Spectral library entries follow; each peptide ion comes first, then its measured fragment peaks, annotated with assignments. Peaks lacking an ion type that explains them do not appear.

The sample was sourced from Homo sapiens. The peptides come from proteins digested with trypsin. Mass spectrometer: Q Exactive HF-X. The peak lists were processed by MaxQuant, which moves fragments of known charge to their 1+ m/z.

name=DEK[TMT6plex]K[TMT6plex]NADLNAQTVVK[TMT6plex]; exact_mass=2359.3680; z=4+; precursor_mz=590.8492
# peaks
peak(101.071, 7) = imm Q
peak(230.171, 58) = cleaved tag
peak(376.277, 53) = y1
peak(475.346, 48) = y2
peak(574.415, 5) = y3
peak(675.462, 7) = y4
peak(1073.637, 9) = b5
peak(1144.679, 13) = b6
peak(1259.704, 100) = b7
peak(1372.790, 18) = b8
peak(1486.832, 37) = b9
Confidence: high, 99%

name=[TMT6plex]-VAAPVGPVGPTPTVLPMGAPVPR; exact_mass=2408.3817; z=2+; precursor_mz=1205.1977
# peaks
peak(112.087, 2) = imm R-NH3
peak(155.082, 5) = int(GP)
peak(158.093, 3) = y1-NH3
peak(169.134, 11) = int(PV-CO)
peak(175.119, 13) = y1
peak(197.129, 4) = int(PV)
peak(199.108, 3) = int(PT)
peak(226.119, 2) = int(GAP)
peak(230.171, 71) = cleaved tag
peak(254.151, 9) = int(PVG)
peak(255.146, 13) = y2-NH3
peak(256.130, 3) = int(GPT)
peak(272.172, 8) = y2
peak(298.177, 3) = int(PTV)
peak(301.245, 31) = a1
peak(311.172, 3) = int(GPVG)
peak(325.188, 3) = int(APVG)
peak(329.240, 49) = b1
peak(357.160, 5) = int(PMGA)
peak(372.282, 11) = a2
peak(400.277, 96) = b2
peak(411.261, 3) = int(PTVL)
peak(443.319, 18) = a3
peak(450.270, 7) = int(PVGPV)
peak(468.294, 11) = y4
peak(471.314, 100) = b3
peak(507.293, 3) = int(PVGPVG)
peak(539.332, 3) = y5
peak(553.279, 4) = int(PMGAPV)
peak(568.367, 13) = b4
peak(596.354, 4) = y6
peak(639.441, 13) = a5
peak(667.436, 20) = b5
peak(724.458, 20) = b6
peak(807.423, 2) = y8-NH3
peak(824.448, 26) = y8
peak(892.584, 5) = a8
peak(920.579, 9) = b8
peak(937.533, 5) = y9
peak(977.600, 6) = b9
peak(1036.600, 4) = y10
peak(1175.704, 3) = b11
peak(1234.700, 22) = y12
peak(1335.744, 2) = y13
peak(1432.801, 19) = y14
peak(1489.823, 28) = y15
peak(1588.888, 4) = y16
peak(1685.945, 18) = y17
peak(1742.967, 23) = y18
peak(1842.033, 4) = y19
peak(1939.089, 38) = y20
peak(2010.124, 6) = y21
peak(2081.157, 7) = y22
Confidence: high, 99%

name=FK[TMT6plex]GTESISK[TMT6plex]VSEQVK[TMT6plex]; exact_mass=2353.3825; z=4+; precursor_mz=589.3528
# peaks
peak(101.071, 4) = imm Q
peak(102.055, 11) = imm E
peak(120.081, 66) = imm F
peak(141.066, 7) = int(GT-H2O)
peak(159.077, 6) = int(GT)
peak(173.129, 9) = int(SI-CO)
peak(183.113, 4) = int(SI-H2O)
peak(189.087, 3) = int(ES-CO)
peak(199.072, 4) = int(ES-H2O)
peak(201.124, 3) = int(SI)
peak(217.083, 4) = int(ES)
peak(230.171, 100) = cleaved tag
peak(231.098, 3) = int(TE)
peak(376.277, 59) = y1
peak(415.289, 5) = int(K[TMT6plex]G)
peak(427.288, 11) = int(SK[TMT6plex]-H2O)
peak(445.298, 14) = int(SK[TMT6plex])
peak(475.345, 26) = y2
peak(505.336, 27) = b2
peak(544.367, 8) = int(SK[TMT6plex]V)
peak(562.357, 11) = b3
peak(586.377, 7) = y3-NH3
peak(603.405, 16) = y3
peak(631.400, 4) = int(SK[TMT6plex]VS)
peak(635.409, 8) = a4
peak(645.380, 4) = int(K[TMT6plex]GTE)
peak(645.395, 5) = b4-H2O
peak(663.405, 7) = b4
peak(732.449, 9) = y4
peak(764.453, 4) = a5
peak(774.436, 3) = b5-H2O
peak(792.448, 5) = b5
peak(819.479, 15) = y5
peak(851.485, 2) = a6
peak(861.469, 10) = b6-H2O
peak(879.480, 7) = b6
peak(918.549, 6) = y6
peak(1275.810, 9) = y7
peak(1345.815, 7) = y8-NH3
peak(1362.839, 51) = y8
peak(1408.864, 4) = a9
peak(1436.859, 6) = b9
peak(1475.926, 11) = y9
peak(1544.939, 5) = y10-H2O
peak(1562.957, 23) = y10
peak(1691.998, 9) = y11
Confidence: high, 99%